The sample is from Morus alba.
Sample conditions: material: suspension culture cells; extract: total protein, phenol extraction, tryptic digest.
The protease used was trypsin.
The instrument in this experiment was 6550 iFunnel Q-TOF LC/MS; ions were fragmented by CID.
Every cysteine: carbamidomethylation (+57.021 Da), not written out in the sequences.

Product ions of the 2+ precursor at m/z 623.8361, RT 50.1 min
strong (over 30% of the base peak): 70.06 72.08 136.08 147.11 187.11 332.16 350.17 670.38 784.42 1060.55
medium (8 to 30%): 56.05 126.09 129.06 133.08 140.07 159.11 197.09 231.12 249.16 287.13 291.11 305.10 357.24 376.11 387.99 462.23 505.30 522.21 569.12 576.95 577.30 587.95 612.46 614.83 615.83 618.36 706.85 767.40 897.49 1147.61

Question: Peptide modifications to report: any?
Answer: No, none.

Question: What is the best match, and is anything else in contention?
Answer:
- VSYINPDTPLK: 99%

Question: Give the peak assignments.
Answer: 784.42 is y7; 136.08 is immonium Y; 187.11 is b2; 332.16 is b3-H2O; 70.06 is immonium P; 350.17 is b3; 670.38 is y6; 1060.55 is y9; 72.08 is immonium V; 147.11 is y1; 159.11 is a2; 897.49 is y8; 577.30 is b5; 767.40 is y7-NH3; 1147.61 is y10; 357.24 is y3; 614.83 is p-H2O++

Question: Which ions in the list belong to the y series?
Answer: y1, y3, y6, y7, y8, y9 and y10.

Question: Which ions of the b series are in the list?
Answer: b2, b3 and b5.

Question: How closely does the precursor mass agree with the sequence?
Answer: Theoretical m/z 623.8375; mass error -2.3 ppm.

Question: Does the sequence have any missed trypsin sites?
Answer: No missed cleavages.